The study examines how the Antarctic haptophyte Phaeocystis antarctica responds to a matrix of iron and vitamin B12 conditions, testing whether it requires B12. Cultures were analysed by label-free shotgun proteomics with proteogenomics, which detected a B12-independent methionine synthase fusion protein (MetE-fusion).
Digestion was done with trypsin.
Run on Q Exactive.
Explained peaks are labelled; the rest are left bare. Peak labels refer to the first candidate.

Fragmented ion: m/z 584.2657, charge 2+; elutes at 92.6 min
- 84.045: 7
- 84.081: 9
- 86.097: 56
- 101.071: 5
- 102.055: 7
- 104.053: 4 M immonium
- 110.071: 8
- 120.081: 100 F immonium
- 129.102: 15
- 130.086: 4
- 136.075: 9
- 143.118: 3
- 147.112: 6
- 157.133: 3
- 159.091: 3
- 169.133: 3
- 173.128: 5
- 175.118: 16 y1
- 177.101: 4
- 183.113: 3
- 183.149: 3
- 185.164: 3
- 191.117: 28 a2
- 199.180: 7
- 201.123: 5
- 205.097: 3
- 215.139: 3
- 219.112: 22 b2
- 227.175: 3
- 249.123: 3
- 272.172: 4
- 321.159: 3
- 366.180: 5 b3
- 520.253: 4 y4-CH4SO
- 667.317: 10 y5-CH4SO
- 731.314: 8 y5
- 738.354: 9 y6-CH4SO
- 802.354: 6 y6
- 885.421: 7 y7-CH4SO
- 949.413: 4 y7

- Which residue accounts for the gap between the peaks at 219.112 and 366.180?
  The distance between the peaks is 147.068, which fits the residue mass of phenylalanine (F), 147.068.

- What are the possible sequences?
  FAFAFFM[Oxidation]DR
Reliability: 98%
Alternative assignments: n/a